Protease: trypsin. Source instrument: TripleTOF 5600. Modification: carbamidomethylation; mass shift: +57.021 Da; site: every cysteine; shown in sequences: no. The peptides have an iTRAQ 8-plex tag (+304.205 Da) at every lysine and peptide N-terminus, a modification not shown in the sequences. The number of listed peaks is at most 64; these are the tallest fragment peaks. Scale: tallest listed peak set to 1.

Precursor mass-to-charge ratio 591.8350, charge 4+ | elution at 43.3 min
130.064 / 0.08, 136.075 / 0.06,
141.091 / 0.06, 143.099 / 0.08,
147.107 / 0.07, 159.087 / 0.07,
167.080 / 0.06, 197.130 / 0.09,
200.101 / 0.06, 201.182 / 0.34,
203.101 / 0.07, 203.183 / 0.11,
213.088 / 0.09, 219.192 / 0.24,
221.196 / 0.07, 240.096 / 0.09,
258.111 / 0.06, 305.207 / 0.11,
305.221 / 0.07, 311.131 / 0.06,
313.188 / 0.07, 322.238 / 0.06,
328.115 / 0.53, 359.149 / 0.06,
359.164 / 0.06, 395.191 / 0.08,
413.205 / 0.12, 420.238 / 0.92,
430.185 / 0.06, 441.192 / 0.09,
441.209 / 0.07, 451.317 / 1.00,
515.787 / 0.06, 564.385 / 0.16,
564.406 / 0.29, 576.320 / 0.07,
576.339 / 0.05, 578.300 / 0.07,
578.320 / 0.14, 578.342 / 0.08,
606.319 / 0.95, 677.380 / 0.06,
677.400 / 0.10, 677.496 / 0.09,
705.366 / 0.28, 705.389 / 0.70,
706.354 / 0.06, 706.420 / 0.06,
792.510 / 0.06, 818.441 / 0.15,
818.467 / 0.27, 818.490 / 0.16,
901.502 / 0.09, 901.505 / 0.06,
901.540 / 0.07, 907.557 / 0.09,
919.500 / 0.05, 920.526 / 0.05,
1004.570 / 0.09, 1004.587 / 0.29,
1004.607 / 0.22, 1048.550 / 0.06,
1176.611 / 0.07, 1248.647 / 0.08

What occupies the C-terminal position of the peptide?
Lysine [K].

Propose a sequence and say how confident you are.
- DWVLTEQALPN(deam)DLLK [95%]

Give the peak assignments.
y1 = 451.317 | y2 = 564.406 | y3 = 677.496 | y4 = 792.510 | y5 = 907.557 | y6 = 1004.587 | b1 = 420.238 | b2 = 606.319 | b3 = 705.389 | b4 = 818.467 | b6 = 1048.550 | b7 = 1176.611 | b5-H2O = 901.505 | a2 = 578.320 | a3 = 677.400 | int. QA = 200.101 | int. PN(deam) = 213.088 | int. QAL = 313.188 | int. PN(deam)D = 328.115

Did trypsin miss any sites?
No missed sites.

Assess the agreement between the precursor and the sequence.
The m/z should be 591.8372 in theory, so the error is -3.8 ppm.